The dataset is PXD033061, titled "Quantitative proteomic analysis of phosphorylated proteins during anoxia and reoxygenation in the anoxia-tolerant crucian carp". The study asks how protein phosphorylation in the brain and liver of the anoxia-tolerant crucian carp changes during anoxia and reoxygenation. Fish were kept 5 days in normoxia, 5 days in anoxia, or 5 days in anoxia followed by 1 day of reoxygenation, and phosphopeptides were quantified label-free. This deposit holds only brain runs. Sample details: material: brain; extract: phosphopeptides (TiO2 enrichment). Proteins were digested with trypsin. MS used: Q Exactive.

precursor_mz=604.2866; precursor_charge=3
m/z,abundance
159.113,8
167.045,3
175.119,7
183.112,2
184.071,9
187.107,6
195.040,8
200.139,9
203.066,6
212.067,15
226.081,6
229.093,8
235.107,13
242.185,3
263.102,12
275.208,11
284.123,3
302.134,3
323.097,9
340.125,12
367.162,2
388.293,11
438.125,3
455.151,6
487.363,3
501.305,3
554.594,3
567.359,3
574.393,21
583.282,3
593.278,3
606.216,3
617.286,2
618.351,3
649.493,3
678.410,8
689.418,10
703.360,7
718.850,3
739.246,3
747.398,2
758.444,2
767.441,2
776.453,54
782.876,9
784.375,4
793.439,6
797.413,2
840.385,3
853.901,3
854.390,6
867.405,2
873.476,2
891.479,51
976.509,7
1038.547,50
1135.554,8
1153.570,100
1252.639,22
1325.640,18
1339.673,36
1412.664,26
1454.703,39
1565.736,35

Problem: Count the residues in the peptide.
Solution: 16 residues long.

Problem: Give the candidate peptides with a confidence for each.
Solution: NNQDSVDFDSDSVLKK - 99%

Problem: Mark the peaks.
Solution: 159.11 = internal-SV-CO | 187.11 = internal-SV | 203.07 = internal-DS | 212.07 = b2-NH3 | 229.09 = b2 | 235.11 = internal-DF-CO | 242.19 = internal-LK | 263.10 = internal-DF | 275.21 = y2 | 284.12 = internal-DSV-H2O | 302.13 = internal-DSV | 340.13 = b3-NH3 | 388.29 = y3 | 455.15 = b4-NH3 | 487.36 = y4 | 574.39 = y5 | 689.42 = y6 | 718.85 = y13-H2O^2 | 758.44 = y7-H2O | 776.45 = y7 | 782.88 = y14-H2O^2 | 840.39 = y15-NH3^2 | 873.48 = y8-H2O | 891.48 = y8 | 1038.55 = y9 | 1135.55 = y10-H2O | 1153.57 = y10 | 1252.64 = y11 | 1339.67 = y12 | 1454.70 = y13 | 1565.74 = y14-NH3

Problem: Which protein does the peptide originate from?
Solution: Ubiquitin carboxyl-terminal hydrolase (LOC113107027, A0A6P6PV05, Carassius auratus), residues 96 to 111.

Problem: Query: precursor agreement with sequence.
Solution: The error is -0.1 ppm, given a calculated m/z of 604.2866.

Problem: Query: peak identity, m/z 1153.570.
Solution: The m/z 1153.570 peak is y10, meaning the last 10 residues (DFDSDSVLKK), charge 1+.